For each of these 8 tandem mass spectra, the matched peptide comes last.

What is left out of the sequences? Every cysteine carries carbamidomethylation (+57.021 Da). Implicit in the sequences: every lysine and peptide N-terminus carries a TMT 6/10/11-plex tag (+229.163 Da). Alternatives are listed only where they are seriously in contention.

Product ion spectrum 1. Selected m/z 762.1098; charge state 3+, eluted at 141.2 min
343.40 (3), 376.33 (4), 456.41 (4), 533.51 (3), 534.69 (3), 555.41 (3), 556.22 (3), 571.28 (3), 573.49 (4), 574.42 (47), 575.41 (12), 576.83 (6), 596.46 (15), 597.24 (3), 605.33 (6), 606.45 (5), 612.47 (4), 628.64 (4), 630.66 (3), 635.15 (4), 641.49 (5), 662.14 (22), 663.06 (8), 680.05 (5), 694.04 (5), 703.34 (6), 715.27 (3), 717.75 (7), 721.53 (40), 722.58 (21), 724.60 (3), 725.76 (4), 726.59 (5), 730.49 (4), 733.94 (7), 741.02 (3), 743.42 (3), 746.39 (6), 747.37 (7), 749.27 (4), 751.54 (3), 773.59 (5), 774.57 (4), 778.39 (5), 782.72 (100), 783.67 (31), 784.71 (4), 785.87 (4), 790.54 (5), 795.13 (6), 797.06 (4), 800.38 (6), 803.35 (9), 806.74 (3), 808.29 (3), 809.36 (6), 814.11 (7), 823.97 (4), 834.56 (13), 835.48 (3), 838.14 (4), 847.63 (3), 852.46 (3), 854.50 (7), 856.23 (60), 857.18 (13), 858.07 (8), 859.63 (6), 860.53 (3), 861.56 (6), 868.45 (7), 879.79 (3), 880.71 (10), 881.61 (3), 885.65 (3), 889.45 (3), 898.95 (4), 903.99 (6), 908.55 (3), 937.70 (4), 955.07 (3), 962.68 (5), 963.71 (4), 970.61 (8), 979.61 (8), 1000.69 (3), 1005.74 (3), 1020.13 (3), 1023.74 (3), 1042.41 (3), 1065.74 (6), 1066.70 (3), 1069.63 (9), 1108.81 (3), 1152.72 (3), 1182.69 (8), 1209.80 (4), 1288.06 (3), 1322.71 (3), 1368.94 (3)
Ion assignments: 376.33 [y1]; 574.42 [y3]; 575.41 [y3 13C]; 596.46 [b11-18(2+)]; 662.14 [b12(2+)]; 721.53 [y4]; 722.58 [y4 13C]; 782.72 [b14(2+)]; 803.35 [y14-18(2+) or y14-17(2+)]; 834.56 [y5]; 835.48 [y5 13C]; 856.23 [b15(2+)]; 861.56 [y15(2+)]; 880.71 [b6]; 881.61 [b6 13C]; 962.68 [y6]; 1152.72 [b10]; 1322.71 [b12]
Top hit: YGLVFAGGASGLQIFPTK
Match probability: 0.99
Other possibilities: nothing close
Mods: only the fixed ones; Explained intensity: 48%; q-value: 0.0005; Source protein: Nuclear pore complex protein Nup214 (NUP214, P35658); Order taken from the database: Y1-L3, V4-A6, G7-S10, G11-L12, P16-T17

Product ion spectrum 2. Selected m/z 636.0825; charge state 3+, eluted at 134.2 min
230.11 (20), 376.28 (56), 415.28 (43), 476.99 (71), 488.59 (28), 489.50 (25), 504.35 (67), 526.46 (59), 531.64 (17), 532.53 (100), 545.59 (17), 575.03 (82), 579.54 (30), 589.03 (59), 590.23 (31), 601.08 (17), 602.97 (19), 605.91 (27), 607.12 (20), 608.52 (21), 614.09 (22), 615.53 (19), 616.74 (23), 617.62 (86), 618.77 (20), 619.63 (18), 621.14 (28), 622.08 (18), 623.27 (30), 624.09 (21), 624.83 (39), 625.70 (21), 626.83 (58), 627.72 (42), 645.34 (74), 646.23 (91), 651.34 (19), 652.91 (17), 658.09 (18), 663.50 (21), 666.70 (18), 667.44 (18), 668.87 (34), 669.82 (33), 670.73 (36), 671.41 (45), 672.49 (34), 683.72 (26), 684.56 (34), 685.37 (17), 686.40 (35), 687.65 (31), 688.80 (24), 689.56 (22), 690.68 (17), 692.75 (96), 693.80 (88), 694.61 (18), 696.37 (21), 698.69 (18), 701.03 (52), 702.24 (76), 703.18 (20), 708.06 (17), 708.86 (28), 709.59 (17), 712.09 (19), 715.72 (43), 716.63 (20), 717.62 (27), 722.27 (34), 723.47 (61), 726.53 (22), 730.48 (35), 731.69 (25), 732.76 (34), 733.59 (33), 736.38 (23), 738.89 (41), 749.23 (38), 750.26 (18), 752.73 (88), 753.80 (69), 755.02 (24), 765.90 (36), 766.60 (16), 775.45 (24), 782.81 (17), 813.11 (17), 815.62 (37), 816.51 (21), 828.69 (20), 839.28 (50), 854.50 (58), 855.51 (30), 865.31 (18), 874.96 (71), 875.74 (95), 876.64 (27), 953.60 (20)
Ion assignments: 376.28 [y1]; 504.35 [y2]; 532.53 [b5(2+)]; 589.03 [b6(2+)]; 617.62 [y3]; 618.77 [y3 13C]; 645.34 [b7(2+)]; 702.24 [b8(2+)]; 730.48 [y4]; 765.90 [b9(2+)]; 782.81 [y9(2+)]
Top hit: LKEFSILLQK
Match probability: 0.99
Other possibilities: nothing close
Mods: only the fixed ones; Explained intensity: 18%; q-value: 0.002; Source protein: Dystonin (DST, Q03001); Order taken from the database: K2-S5

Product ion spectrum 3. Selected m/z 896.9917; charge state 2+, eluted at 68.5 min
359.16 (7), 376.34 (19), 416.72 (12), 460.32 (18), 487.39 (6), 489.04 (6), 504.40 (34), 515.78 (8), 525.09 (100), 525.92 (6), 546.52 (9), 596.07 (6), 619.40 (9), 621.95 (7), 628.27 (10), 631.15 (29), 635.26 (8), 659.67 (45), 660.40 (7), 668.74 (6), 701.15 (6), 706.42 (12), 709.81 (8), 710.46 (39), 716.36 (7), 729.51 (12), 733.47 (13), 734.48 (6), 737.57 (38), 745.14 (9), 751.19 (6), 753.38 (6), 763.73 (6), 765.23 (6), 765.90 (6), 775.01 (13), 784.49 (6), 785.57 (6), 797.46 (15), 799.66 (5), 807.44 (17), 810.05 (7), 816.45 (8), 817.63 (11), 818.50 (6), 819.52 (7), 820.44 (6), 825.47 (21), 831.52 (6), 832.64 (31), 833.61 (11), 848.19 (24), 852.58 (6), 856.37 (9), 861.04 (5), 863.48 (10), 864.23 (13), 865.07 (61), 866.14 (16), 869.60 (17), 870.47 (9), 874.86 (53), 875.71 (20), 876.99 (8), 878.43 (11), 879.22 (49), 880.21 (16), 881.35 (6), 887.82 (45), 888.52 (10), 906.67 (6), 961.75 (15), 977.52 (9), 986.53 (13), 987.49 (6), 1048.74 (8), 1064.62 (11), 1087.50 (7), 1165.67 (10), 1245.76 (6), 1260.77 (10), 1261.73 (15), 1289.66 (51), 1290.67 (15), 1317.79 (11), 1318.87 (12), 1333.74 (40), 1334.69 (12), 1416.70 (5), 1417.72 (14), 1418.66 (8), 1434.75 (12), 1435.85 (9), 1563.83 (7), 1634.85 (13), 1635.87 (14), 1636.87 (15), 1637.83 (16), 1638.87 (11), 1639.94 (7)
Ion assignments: 376.34 [y1]; 460.32 [b2]; 487.39 [y2-17]; 504.40 [y2]; 619.40 [y3]; 628.27 [b4]; 706.42 [y4]; 729.51 [b5]; 807.44 [y5]; 816.45 [b6]; 869.60 [b7-18]; 870.47 [b7-18 13C]; 887.82 [prec-18(2+)]; 906.67 [y6]; 977.52 [y7]; 986.53 [b8]; 987.49 [b8 13C]; 1064.62 [y8]; 1087.50 [b9]; 1165.67 [y9]; 1261.73 [a11]; 1289.66 [b11]; 1290.67 [b11 13C]; 1333.74 [y11]; 1334.69 [y11 13C]; 1417.72 [b12]; 1418.66 [b12 13C]; 1434.75 [y12]; 1435.85 [y12 13C]
Top hit: ETPATSAVTSDQK
Match probability: 0.99
Other possibilities: nothing close
Mods: only the fixed ones; Explained intensity: 31%; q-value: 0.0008; Source protein: Protein FAM234B (FAM234B, A2RU67); Order taken from the database: P3-A4

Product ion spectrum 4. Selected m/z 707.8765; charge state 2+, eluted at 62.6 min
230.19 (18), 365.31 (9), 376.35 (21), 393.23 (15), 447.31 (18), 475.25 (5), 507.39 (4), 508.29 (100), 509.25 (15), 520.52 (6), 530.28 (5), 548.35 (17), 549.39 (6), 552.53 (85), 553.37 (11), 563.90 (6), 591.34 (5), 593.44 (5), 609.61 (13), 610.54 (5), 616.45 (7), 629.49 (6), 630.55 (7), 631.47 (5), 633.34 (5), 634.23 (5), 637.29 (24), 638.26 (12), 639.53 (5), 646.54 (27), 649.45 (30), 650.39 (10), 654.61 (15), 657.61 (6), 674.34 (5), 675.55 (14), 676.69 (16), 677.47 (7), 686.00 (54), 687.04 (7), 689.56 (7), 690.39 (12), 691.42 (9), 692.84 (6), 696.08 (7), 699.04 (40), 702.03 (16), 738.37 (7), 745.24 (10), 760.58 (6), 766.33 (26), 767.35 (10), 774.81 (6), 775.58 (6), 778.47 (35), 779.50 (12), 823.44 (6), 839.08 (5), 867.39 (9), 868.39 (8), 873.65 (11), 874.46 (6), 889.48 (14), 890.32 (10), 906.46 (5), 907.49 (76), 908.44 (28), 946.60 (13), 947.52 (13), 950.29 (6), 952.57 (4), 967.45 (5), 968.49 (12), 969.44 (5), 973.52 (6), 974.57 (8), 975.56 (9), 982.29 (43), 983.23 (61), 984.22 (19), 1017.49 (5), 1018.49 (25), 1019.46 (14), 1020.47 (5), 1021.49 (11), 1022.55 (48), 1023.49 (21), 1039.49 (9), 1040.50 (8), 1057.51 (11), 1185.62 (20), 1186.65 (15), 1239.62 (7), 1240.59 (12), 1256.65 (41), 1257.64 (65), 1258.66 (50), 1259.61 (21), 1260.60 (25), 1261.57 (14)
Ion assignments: 365.31 [a1]; 376.35 [y1]; 393.23 [b1]; 447.31 [y2]; 508.29 [b2]; 509.25 [b2 13C]; 530.28 [y3-18]; 548.35 [y3]; 549.39 [y3 13C]; 637.29 [b3]; 638.26 [b3 13C]; 649.45 [y4]; 650.39 [y4 13C]; 699.04 [prec-18(2+)]; 738.37 [a4]; 766.33 [b4]; 767.35 [b4 13C]; 778.47 [y5]; 779.50 [y5 13C]; 867.39 [b5]; 889.48 [y6-18]; 890.32 [y6-18 13C]; 907.49 [y6]; 908.44 [y6 13C]; 968.49 [b6]; 969.44 [b6 13C]; 1021.49 [b7-18]; 1022.55 [y7]; 1023.49 [y7 13C]; 1039.49 [b7]
Top hit: YDEETTAK
Match probability: 0.99
Other possibilities: nothing close
Mods: only the fixed ones; Explained intensity: 40%; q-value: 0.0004; Source protein: Homeobox protein cut-like 1 (CUX1, P39880); Order taken from the database: none

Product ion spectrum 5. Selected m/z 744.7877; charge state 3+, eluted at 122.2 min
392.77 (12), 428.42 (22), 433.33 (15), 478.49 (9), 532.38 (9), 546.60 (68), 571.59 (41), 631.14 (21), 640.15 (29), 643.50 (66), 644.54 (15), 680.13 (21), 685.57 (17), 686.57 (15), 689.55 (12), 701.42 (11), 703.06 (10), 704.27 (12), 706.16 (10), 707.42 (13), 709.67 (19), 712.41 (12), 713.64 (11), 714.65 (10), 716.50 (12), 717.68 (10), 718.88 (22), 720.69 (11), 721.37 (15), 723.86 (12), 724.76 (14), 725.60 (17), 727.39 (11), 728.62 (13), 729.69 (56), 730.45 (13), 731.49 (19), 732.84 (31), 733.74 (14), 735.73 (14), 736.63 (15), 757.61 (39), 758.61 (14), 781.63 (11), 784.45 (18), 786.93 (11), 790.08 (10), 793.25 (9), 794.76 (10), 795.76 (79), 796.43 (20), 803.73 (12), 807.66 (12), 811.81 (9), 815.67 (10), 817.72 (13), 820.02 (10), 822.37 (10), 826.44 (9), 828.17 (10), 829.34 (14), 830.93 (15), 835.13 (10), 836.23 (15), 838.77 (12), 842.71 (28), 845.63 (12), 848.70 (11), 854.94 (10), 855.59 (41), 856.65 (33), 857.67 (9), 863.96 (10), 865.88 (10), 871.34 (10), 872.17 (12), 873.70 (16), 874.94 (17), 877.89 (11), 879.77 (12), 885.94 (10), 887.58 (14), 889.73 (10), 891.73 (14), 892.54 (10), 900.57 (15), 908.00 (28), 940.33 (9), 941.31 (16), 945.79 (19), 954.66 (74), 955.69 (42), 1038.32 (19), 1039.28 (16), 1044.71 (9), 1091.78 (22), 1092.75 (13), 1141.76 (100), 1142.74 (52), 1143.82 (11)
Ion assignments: 433.33 [y2]; 546.60 [b9(2+) or y3]; 571.59 [y9(2+)]; 640.15 [y10(2+)]; 643.50 [y4]; 644.54 [y4 13C]; 685.57 [b5]; 729.69 [b13-18(2+)]; 757.61 [y5]; 758.61 [y5 13C]; 795.76 [b14(2+)]; 855.59 [b7]; 856.65 [y6]; 857.67 [y6 13C]; 900.57 [b16(2+)]; 954.66 [b8]; 955.69 [b8 13C]; 1044.71 [y8]; 1091.78 [b9]; 1092.75 [b9 13C]; 1141.76 [y9]; 1142.74 [y9 13C]
Top hit: GVVSLVAVHPSTVNPLGK
Match probability: 0.99
Other possibilities: nothing close
Mods: only the fixed ones; Explained intensity: 44%; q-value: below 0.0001; Source protein: Transcription factor Dp-1 (TFDP1, Q14186); Order taken from the database: G1-L5, V6-A7, S11-T12, P15-L16, G17-K18

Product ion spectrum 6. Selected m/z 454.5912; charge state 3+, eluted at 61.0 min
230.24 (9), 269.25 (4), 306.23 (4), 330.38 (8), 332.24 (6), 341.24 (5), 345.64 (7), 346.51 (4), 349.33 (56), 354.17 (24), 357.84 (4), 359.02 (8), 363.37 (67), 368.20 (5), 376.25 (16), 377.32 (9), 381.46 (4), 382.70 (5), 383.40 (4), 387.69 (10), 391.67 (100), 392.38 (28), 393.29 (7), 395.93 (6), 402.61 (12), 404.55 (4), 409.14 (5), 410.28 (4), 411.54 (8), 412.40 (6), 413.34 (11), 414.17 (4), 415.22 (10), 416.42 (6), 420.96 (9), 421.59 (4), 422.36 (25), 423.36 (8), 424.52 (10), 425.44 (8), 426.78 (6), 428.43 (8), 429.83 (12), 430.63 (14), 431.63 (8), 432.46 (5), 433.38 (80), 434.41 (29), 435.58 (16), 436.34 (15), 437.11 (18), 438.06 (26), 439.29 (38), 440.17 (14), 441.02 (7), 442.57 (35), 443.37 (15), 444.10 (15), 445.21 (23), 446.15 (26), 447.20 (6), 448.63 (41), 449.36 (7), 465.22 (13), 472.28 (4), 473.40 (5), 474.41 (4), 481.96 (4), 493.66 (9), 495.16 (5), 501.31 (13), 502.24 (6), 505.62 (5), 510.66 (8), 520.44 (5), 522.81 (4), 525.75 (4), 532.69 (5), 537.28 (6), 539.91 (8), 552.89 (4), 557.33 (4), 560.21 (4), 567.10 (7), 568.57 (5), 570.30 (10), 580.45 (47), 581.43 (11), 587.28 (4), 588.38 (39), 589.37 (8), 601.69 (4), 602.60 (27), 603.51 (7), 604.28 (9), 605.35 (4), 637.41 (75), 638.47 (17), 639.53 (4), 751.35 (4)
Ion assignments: 363.37 [b5(2+)]; 376.25 [y1]; 387.69 [y5(2+)]; 391.67 [b6(2+)]; 433.38 [y2]; 434.41 [y2 13C]; 448.63 [prec-18(3+)]; 465.22 [b7(2+)]; 501.31 [b3]; 580.45 [y3]; 581.43 [y3 13C]; 588.38 [b4]; 589.37 [b4 13C]; 637.41 [y4]; 638.47 [y4 13C]
Top hit: EAASHGFGK
Match probability: 0.99
Other possibilities: nothing close
Mods: only the fixed ones; Explained intensity: 40%; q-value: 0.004; Source protein: Breast cancer type 2 susceptibility protein (BRCA2, P51587); Order taken from the database: E1-A3

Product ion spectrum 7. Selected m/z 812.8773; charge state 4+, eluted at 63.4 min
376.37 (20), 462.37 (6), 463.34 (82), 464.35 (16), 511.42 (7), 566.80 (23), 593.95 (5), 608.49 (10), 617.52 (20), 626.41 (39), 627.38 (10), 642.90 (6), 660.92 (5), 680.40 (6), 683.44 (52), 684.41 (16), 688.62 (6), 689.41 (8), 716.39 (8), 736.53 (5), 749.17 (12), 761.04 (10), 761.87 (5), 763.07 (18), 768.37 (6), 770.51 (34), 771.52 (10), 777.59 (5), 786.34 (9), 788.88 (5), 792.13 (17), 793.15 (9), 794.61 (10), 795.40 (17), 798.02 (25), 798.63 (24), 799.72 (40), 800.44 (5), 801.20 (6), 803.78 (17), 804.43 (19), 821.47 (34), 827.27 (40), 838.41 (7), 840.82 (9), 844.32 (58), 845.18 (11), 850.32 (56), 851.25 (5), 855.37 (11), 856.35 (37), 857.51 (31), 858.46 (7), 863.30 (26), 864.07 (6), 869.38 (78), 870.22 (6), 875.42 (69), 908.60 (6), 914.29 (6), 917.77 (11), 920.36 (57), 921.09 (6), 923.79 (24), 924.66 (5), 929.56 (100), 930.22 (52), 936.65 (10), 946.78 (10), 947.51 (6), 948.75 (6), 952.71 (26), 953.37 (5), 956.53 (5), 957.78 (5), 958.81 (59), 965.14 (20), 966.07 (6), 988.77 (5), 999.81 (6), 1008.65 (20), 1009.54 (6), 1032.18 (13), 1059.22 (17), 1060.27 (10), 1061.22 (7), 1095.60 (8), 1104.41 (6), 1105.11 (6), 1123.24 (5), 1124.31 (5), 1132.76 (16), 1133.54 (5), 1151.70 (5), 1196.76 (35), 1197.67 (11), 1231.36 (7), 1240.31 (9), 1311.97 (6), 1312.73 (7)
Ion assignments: 376.37 [y1]; 463.34 [y2]; 464.35 [y2 13C]; 566.80 [b9(2+)]; 608.49 [y3-18 or b10-18(2+)]; 617.52 [b10(2+)]; 626.41 [y3]; 627.38 [y3 13C]; 660.92 [b11(2+)]; 683.44 [y4]; 684.41 [y4 13C]; 689.41 [b12(2+)]; 716.39 [b4]; 749.17 [y20(3+)]; 763.07 [b13(2+)]; 770.51 [y5]; 771.52 [y5 13C]; 827.27 [b23(3+)]; 855.37 [b15(2+)]; 856.35 [b24(3+)]; 857.51 [y6]; 858.46 [y6 13C]; 863.30 [y15(2+)]; 875.42 [b25(3+)]; 929.56 [b26(3+) or b7-18]; 936.65 [y16(2+)]; 947.51 [b7]; 958.81 [b27(3+)]; 965.14 [y17(2+)]; 1008.65 [y18(2+)]; 1032.18 [b18(2+)]; 1059.22 [y19(2+)]; 1123.24 [y20(2+)]; 1132.76 [b21(2+)]; 1151.70 [y21(2+)]; 1196.76 [b22(2+)]; 1240.31 [b23(2+)]
Top hit: GHYESGSGQTSGFGQHESGSGQSSGYSK
Match probability: 0.99
Other possibilities: nothing close
Mods: only the fixed ones; Explained intensity: 52%; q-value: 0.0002; Source protein: Hornerin (HRNR, Q86YZ3); Order taken from the database: G1-E4, S5-S7, G14-Q15, H16-S18, G19-G21

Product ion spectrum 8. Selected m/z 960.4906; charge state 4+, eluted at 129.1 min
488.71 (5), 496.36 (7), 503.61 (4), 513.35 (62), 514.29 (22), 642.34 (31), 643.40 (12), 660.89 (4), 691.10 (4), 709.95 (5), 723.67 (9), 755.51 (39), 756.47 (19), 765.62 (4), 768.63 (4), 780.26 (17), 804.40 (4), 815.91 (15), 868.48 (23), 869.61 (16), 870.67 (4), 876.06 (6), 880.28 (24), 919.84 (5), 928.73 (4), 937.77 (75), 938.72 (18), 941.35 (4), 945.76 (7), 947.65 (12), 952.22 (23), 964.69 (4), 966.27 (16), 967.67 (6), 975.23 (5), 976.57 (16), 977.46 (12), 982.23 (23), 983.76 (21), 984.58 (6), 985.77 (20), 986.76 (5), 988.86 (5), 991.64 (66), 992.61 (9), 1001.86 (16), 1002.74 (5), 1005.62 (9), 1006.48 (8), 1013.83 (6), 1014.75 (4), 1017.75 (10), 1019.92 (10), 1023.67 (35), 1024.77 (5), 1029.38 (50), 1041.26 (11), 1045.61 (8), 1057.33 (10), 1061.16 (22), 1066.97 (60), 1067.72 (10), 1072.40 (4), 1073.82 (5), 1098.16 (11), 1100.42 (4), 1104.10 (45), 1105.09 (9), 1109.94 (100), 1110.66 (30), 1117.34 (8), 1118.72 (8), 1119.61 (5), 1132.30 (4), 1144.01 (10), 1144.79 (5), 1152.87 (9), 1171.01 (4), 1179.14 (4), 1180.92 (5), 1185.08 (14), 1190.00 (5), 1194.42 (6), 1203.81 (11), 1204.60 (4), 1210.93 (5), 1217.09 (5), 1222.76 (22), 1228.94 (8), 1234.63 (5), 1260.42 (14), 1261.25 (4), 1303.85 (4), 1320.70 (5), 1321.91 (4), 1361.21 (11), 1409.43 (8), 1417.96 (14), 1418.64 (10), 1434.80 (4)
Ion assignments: 513.35 [y4]; 514.29 [y4 13C]; 642.34 [y5]; 643.40 [y5 13C]; 723.67 [b10(2+)]; 755.51 [y6]; 756.47 [y6 13C]; 780.26 [b11(2+)]; 868.48 [y7]; 869.61 [y7 13C]; 876.06 [y16(2+)]; 880.28 [b13(2+)]; 937.77 [b14(2+)]; 966.27 [b15(2+)]; 976.57 [b6]; 977.46 [b6 13C]; 983.76 [y19(2+)]; 991.64 [b26(3+)]; 1001.86 [b16(2+)]; 1005.62 [y8]; 1066.97 [b28(3+)]; 1109.94 [b29(3+)]; 1117.34 [b19(2+)]; 1152.87 [b20(2+)]; 1260.42 [b22(2+)]; 1320.70 [y11]; 1417.96 [b25(2+)]; 1434.80 [y12]
Top hit: TTTWTRPIMQLAEDGASGSATNSNNHLIEPQIR
Match probability: 0.99
Other possibilities: nothing close
Mods: only the fixed ones; Explained intensity: 51%; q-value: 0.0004; Source protein: E3 ubiquitin-protein ligase NEDD4-like (NEDD4L, Q96PU5); Order taken from the database: T1-R6, P7-Q10, A12-E13, G18-S19, S23-N25, P30-R33

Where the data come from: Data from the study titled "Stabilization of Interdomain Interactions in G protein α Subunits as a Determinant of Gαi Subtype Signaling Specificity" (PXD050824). Material from Homo sapiens was analysed. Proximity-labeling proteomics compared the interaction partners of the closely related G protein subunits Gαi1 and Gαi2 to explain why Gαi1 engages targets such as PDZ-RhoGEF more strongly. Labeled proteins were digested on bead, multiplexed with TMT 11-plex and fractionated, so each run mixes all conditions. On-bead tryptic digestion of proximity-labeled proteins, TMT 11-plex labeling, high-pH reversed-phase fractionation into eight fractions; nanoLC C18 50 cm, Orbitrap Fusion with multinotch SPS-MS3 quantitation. Peptides were generated by digestion with trypsin. For these measurements the instrument was Orbitrap Fusion and fragmentation was done by CID. The fragment scans are low resolution (about ±0.5 m/z).